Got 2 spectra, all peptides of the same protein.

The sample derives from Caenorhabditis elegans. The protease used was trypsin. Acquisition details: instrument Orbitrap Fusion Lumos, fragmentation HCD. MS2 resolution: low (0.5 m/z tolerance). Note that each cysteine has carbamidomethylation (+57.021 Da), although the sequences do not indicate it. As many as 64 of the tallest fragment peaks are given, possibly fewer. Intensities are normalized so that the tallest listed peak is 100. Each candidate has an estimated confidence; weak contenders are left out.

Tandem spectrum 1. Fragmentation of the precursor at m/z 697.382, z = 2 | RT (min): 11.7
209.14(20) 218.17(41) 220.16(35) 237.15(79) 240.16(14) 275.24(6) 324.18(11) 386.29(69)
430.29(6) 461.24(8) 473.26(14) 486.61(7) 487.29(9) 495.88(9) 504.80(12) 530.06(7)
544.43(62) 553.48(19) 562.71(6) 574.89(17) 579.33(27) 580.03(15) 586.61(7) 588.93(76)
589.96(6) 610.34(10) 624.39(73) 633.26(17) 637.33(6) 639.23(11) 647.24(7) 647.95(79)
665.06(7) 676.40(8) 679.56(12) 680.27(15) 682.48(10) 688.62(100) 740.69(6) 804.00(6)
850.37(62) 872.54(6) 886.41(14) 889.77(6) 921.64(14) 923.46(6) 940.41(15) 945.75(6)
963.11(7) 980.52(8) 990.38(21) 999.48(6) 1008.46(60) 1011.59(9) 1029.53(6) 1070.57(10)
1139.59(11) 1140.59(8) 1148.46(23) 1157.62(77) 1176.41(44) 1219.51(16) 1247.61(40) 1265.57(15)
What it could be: {"VHSAIRADASPAAK": "99%"}
Assigned peaks: 209.14: a2 | 218.17: y2 | 237.15: b2 | 324.18: b3 | 386.29: y4 | 461.24: b9++ | 473.26: y5 | 504.80: b10++ | 544.43: y6 | 553.48: b11++ | 579.33: y12++ | 588.93: b12++ | 624.39: b13++ | 647.24: b6-NH3 | 647.95: y13++ | 688.62: precursor-H2O++ | 850.37: b8 | 886.41: y9 | 921.64: b9 | 980.52: a10 | 990.38: b10-H2O | 999.48: y10 | 1008.46: b10 | 1070.57: y11 | 1139.59: y12-H2O | 1157.62: y12 | 1176.41: b12 | 1247.61: b13

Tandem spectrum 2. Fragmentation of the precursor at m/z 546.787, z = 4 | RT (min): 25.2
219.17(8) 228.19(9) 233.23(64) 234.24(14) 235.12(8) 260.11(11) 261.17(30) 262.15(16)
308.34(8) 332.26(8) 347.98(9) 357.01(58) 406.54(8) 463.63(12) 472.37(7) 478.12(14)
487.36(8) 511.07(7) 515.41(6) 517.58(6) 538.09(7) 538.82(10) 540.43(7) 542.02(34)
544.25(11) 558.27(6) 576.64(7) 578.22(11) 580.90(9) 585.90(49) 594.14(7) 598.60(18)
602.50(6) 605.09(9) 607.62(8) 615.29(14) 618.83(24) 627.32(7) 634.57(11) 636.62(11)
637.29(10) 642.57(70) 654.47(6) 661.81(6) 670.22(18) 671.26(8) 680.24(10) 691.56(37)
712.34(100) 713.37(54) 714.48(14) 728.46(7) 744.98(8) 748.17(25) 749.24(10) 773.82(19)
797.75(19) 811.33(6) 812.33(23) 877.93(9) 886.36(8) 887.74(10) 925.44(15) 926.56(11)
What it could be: {"IFAVMKGVADGGINVPHSESR": "99%"}
Assigned peaks: 233.23: a2 | 261.17: b2 | 262.15: y2 | 308.34: y5++ | 332.26: b3 | 357.01: y6++ | 478.12: y4 | 615.29: y5 | 634.57: y12++ | 712.34: y6 | 713.37: y6 13C | 748.17: y15++ | 811.33: y7 | 877.93: y17++ | 925.44: y8 | 926.56: y8 13C

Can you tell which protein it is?
Large ribosomal subunit protein uL18 (rpl-5, P49405).

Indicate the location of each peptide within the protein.
IFAVMKGVADGGINVPHSESR (158-178), VHSAIRADASPAAK (242-255).

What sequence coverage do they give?
They cover 12% of the protein, 35 of its 293 residues.